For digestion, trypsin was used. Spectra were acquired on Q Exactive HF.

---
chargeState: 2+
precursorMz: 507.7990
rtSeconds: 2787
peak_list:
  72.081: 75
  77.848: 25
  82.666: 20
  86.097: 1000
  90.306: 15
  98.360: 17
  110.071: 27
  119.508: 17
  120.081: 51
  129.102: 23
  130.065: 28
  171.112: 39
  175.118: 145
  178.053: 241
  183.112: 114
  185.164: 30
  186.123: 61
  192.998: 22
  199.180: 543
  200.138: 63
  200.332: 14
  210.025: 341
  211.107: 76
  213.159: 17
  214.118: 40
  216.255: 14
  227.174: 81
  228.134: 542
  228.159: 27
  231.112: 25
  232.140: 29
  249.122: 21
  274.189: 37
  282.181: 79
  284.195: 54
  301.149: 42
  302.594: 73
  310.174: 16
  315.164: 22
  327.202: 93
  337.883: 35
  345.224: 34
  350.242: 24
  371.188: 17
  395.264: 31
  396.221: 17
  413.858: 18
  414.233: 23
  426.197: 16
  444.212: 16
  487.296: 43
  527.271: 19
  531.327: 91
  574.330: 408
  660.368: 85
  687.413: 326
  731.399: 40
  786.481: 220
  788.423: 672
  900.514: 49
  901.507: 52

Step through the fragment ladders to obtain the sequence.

A precursor at m/z 507.7990 with charge 2+ means a neutral mass of 1013.583 Da.

y series, C-terminal end first, starting from the mass of water plus a proton (19.018):
y1 175.118: +156.100 = R
y2 232.140: +57.022 = G
y3 345.224: +113.084 = L/I
y5 531.327: +186.103 = perhaps S + V (order unknown)
y6 660.368: +129.041 = E
y7 731.399: +71.031 = A
y8 788.423: +57.024 = G
y9 901.507: +113.084 = L/I
Mass difference, last y ion to MH+: 113.08 = L/I

b-ion series, N-terminus onward, starting at 1.007 (a proton):
b2 227.174: +226.167 = possibly L/I + L/I
b3 284.195: +57.021 = G

The steps fix LLGAE<186.103>LGR, where a mass stands for residues that they leave open. Mass does not tell L from I, so L stands for either.

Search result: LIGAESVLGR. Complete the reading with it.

186.103: SV, 186.100 by calculation
Peptide mass: 1013.587 Da (calculated).

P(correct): 99%
Fragment assignments:
m/z 175.12: y1+ +R
m/z 232.14: y2+ +G
m/z 345.22: y3+ +L
m/z 531.33: y5+ +SV
m/z 660.37: y6+ +E
m/z 731.40: y7+ +A
m/z 788.42: y8+ +G
m/z 901.51: y9+ +I
m/z 227.17: b2+ +LI
m/z 284.20: b3+ +G
m/z 199.18: a2+
m/z 171.11: internal IG
m/z 185.16: internal VL-CO
m/z 213.16: internal VL
m/z 371.19: internal IGAE
m/z 72.08: imm. V
m/z 86.10: imm. L/I